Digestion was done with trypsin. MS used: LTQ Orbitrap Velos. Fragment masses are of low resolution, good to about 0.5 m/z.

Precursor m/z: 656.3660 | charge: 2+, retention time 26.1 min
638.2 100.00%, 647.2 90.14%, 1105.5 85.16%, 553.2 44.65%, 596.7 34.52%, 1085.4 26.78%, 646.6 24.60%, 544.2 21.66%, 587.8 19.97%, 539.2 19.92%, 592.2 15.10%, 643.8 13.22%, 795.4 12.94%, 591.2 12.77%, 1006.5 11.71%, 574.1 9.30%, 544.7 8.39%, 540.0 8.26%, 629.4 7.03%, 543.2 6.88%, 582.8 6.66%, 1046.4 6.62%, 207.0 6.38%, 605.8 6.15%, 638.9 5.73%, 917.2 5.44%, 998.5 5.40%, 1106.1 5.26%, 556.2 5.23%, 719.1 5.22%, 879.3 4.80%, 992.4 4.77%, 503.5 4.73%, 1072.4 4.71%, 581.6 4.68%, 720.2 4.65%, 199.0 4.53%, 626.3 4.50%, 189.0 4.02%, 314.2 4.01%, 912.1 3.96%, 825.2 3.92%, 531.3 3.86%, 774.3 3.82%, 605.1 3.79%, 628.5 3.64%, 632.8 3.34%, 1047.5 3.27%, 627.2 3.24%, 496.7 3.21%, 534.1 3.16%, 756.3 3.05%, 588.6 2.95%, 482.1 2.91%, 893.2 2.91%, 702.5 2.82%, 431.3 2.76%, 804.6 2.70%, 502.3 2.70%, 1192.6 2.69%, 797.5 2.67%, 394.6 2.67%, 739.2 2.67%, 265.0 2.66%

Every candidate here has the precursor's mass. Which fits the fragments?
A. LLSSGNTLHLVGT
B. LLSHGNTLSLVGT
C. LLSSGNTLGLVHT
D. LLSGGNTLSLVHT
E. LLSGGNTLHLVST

E = LLSGGNTLHLVST. b and y ion matches: 7 for A, 7 for B, 7 for C, 9 for D and 15 for E.

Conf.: 0.99
What each peak is: 647.2 is precursor-H2O++, 1105.5 is b_11, 553.2 is b_11++, 596.7 is b_12++, 1085.4 is y_11, 587.8 is b_12-H2O++, 539.2 is y_5-NH3, 591.2 is y_12-H2O++ or y_12-NH3++, 1006.5 is b_10, 540.0 is y_5-NH3 isotope, 543.2 is y_11++, 207.0 is y_2, 998.5 is y_10, 556.2 is y_5, 626.3 is b_7-NH3, 189.0 is y_2-H2O, 314.2 is b_3, 756.3 is b_8, 1192.6 is b_12